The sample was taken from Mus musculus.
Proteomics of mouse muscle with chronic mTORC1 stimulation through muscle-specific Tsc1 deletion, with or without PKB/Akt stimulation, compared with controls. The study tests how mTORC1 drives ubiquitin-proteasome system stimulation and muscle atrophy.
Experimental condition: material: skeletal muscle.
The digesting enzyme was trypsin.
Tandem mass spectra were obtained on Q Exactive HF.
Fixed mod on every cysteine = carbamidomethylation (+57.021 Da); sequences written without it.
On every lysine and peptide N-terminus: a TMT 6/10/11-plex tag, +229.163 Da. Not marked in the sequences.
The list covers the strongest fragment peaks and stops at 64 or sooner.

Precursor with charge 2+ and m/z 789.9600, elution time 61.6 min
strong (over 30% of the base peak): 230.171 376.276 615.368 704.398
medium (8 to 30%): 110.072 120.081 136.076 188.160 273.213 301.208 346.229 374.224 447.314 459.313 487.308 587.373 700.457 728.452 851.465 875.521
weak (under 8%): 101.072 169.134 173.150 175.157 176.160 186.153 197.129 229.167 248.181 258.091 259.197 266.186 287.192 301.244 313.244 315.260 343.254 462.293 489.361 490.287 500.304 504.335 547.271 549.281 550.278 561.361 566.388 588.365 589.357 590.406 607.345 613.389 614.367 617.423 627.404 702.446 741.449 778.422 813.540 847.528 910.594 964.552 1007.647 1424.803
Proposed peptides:
1. GSLQLFPCAK, high, 99%
PTMs: only the fixed ones; Chemical formula: C66[13C]8H121N15[15N]2O18S; Calculated mass: 1577.9005 Da; Matched intensity: 67%; Cleavages seen: 9 of 9; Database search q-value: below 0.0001; Protein match: Obscurin (Obscn, A2AAJ9); Residues: 4959-4968; Species: Mus musculus; Precursor neutral mass: 1577.905 Da; Residues whose order the peaks leave open: none
Fragment ions: 376.276 [y(1)], 447.314 [y(2)], 607.345 [y(3)], 704.398 [y(4)], 851.465 [y(5)], 964.552 [y(6)], 287.192 [b(1)], 374.224 [b(2)], 487.308 [b(3)], 615.368 [b(4)], 728.452 [b(5)], 875.521 [b(6)], 259.197 [a(1)], 346.229 [a(2)], 459.313 [a(3)], 587.373 [a(4)], 700.457 [a(5)], 847.528 [a(6)], 258.091 [internal PC], 101.072 [imm. Q], 120.081 [imm. F], 230.171 [cleaved tag]